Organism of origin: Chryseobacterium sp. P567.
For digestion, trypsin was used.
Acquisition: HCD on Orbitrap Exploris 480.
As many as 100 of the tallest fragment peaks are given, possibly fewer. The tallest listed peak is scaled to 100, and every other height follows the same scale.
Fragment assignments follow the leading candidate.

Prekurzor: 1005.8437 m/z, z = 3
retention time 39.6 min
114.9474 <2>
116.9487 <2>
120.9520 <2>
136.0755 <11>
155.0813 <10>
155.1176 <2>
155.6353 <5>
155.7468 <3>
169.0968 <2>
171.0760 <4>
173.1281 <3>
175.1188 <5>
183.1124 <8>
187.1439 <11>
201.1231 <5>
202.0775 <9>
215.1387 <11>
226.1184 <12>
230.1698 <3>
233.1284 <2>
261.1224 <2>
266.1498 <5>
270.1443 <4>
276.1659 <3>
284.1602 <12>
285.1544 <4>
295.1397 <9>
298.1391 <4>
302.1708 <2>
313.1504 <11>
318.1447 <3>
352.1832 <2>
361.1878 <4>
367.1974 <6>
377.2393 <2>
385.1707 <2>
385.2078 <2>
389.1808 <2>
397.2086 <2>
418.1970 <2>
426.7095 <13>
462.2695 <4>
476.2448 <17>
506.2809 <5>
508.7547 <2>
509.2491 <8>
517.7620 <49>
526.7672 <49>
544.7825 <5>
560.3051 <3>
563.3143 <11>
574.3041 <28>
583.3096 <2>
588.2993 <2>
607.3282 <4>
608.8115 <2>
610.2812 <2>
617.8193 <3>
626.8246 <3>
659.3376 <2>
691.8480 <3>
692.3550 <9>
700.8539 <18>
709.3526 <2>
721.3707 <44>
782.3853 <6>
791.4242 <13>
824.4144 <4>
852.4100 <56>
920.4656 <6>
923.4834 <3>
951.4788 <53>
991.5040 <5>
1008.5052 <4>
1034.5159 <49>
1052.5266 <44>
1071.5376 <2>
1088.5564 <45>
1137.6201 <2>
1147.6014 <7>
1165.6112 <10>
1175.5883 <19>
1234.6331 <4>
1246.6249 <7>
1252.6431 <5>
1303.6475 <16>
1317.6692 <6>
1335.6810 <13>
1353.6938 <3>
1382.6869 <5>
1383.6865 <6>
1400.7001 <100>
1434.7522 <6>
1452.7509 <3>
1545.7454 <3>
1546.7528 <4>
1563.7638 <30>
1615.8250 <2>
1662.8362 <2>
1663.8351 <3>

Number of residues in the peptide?
26 residues long.

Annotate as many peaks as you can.
y1 = 175.1188 | y2 = 276.1659 | y4 = 462.2695 | y5 = 563.3143 | y6 = 692.3550 | y7 = 791.4242 | y8 = 920.4656 | y9 = 991.5040 | y10 = 1088.5564 | y10++ = 544.7825 | y11 = 1175.5883 | y11++ = 588.2993 | y12 = 1246.6249 | y13 = 1303.6475 | y14 = 1400.7001 | y14++ = 700.8539 | y15 = 1563.7638 | y15++ = 782.3853 | y16 = 1662.8362 | b1 = 377.2393 | b2 = 506.2809 | b3 = 607.3282 | b4 = 721.3707 | b5 = 852.4100 | b6 = 951.4788 | b7 = 1052.5266 | b8 = 1165.6112 | b9 = 1252.6431 | b10 = 1353.6938 | b11 = 1452.7509 | b12 = 1615.8250 | y10-NH3 = 1071.5376 | y14-H2O = 1382.6869 | y14-H2O++ = 691.8480 | y15-H2O = 1545.7454 | b7-H2O = 1034.5159 | b8-H2O = 1147.6014 | b9-H2O = 1234.6331 | b10-H2O = 1335.6810 | b11-H2O = 1434.7522 | a5 = 824.4144 | a6 = 923.4834 | a8 = 1137.6201 | int(PG) = 155.0813 | int(PA) = 169.0968 | int(VT-CO) = 173.1281 | int(VT-H2O) = 183.1124 | int(TI-CO) = 187.1439 | int(VT) = 201.1231 | int(TI) = 215.1387 | int(PGA) = 226.1184 | int(YP-CO) = 233.1284 | int(YP) = 261.1224 | int(TIS-H2O) = 284.1602 | int(PAE) = 298.1391 | int(TIS) = 302.1708 | int(PGAS) = 313.1504 | int(YPG) = 318.1447 | int(SPAE) = 385.1707 | int(YPGA) = 389.1808 | int(PAEV) = 397.2086 | imm. Y = 136.0755 | whole tag = 230.1698 | y14-H2O isotope = 1383.6865 | y15-H2O isotope = 1546.7528 | y16 isotope = 1663.8351

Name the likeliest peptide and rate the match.
[TMT6plex]-FETNMVTISTVYPGASPAEVETSVTR
Match confidence: 99%

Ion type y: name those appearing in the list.
y1, y2, y4, y5, y6, y7, y8, y9, y10, y11, y12, y13, y14, y15 and y16.